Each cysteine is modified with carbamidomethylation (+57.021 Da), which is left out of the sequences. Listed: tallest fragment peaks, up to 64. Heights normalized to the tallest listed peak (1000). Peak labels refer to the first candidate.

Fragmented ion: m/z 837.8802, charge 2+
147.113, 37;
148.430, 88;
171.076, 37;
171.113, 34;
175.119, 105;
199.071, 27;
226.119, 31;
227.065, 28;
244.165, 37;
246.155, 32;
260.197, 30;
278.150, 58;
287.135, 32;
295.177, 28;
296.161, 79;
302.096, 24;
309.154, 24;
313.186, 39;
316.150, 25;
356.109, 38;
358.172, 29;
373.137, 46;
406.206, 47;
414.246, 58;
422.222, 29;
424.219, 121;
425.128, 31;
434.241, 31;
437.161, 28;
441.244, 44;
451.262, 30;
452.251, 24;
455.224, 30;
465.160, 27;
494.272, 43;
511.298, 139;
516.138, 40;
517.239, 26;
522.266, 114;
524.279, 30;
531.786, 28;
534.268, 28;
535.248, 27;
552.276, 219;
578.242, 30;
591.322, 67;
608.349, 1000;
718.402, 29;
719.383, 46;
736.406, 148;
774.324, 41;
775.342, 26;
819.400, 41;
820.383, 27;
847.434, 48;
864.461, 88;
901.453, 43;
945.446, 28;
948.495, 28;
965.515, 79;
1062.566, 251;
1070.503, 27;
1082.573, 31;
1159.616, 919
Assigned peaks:
y_1 +R 175.119
y_2 +A 246.155
y_4 +PA 414.246
y_5 +P 511.298
y_6 +P 608.349
y_7 +Q 736.406
y_8 +Q 864.461
y_9 +T 965.515
y_10 +P 1062.566
y_10^2 531.786
y_11 +P 1159.616
b_2 +[-17.0265]-QD 227.065
b_3 +E 356.109
b_4 +C 516.138
y_5-17 494.272
y_6-17 591.322
y_7-17 719.383
y_8-17 847.434
y_8-17^2 424.219
y_9-17 948.495
a_2 199.071
int. QP 226.119
int. PPT-18 278.150
int. PPT 296.161
int. TQQ 358.172
int. PPPAA 434.241
int. PTQQ 455.224
int. PPTQQ 552.276
Hits:
1) [-17.0265]-QDECPPTQQPPPAAR (confident, 99%)
Precursor mass error: -0.6 ppm; Matched intensity: 75%; Backbone bonds with an ion: 12 of 14; Observed mass: 1673.746 Da

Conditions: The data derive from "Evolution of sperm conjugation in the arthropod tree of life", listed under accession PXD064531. Enzymatic digestion was performed using trypsin. Recorded on Orbitrap Fusion Lumos.